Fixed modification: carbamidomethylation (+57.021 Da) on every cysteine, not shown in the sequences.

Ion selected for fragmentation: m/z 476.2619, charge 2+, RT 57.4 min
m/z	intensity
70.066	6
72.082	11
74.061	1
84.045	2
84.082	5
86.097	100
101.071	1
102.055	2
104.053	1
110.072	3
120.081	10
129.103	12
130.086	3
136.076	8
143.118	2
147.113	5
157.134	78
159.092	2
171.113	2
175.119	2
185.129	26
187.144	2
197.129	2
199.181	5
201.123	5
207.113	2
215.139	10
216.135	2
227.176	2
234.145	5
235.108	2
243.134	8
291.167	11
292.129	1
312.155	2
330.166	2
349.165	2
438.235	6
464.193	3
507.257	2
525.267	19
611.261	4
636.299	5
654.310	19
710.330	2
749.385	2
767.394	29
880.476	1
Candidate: ALLESFGSK (almost certain)
Modifications: none
Chemical formula: C43H70N10O14
Theoretical neutral mass: 950.5073 Da
Mass error: +2.0 ppm
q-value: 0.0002
Precursor neutral mass: 950.509 Da
Fragment assignments:
* 84.045 = immonium E-H2O
* 84.082 = immonium K-NH3
* 86.097 = immonium L/I
* 102.055 = immonium E
* 120.081 = immonium F
* 129.103 = y(1)-H2O
* 130.086 = y(1)-NH3
* 147.113 = y(1)
* 157.134 = a(2)
* 185.129 = b(2)
* 199.181 = internal LL-CO
* 207.113 = internal SF-CO
* 215.139 = internal LE-CO
* 216.135 = y(2)-H2O
* 227.176 = internal LL
* 234.145 = y(2)
* 235.108 = internal SF
* 243.134 = internal LE
* 291.167 = y(3)
* 292.129 = internal SFG
* 312.155 = internal LES-H2O
* 330.166 = internal LES
* 438.235 = y(4)
* 507.257 = y(5)-H2O
* 525.267 = y(5)
* 636.299 = y(6)-H2O
* 654.310 = y(6)
* 749.385 = y(7)-H2O
* 767.394 = y(7)
* 880.476 = y(8)

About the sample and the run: The protease used was trypsin. The mass spectrometer was Q Exactive.